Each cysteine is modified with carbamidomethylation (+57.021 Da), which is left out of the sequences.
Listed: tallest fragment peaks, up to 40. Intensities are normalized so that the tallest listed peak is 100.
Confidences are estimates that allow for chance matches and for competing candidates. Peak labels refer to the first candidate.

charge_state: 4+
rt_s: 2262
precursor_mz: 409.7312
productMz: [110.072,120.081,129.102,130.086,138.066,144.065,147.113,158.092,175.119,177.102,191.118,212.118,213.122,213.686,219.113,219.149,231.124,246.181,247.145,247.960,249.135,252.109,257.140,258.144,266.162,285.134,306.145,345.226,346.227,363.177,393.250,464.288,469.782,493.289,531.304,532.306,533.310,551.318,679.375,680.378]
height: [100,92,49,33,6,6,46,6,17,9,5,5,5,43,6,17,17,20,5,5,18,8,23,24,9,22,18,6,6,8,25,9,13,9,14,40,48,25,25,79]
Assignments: 147.113 (y1), 246.181 (y2), 393.250 (y3), 464.288 (y4), 551.318 (y5), 266.162 (b2), 493.289 (b4), 247.145 (b4²⁺), 469.782 (b8²⁺), 129.102 (y1-H2O), 130.086 (y1-NH3), 533.310 (y5-H2O), 249.135 (b2-NH3), 363.177 (b3-NH3), 191.118 (int AF-CO), 219.113 (int AF), 252.109 (int HN), 306.145 (int SAF), 110.072 (immonium H), 120.081 (immonium F)
Sequences that fit:
1) KHNLKLGFM[+15.9949]SAFVK 0.99
PTMs: oxidation on M9; Monoisotopic mass: 1634.8967 Da; Backbone bonds with an ion: 8 of 13; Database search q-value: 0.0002; Source protein: Dihydrolipoyllysine-residue succinyltransferase component of 2-oxoglutarate dehydrogenase complex, mitochondrial (DLST, P36957); Residues: 273-286; Stretches of unproven order: K1-H2, N3-L4, K5-F8

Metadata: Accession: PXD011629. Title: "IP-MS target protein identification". The sample: material: SDS-PAGE gel band of immunoprecipitate; treatment: immunoprecipitation with monoclonal antibody; extract: antibody pull-down, in-gel digest. The digesting enzyme was trypsin. The fragmentation method was HCD.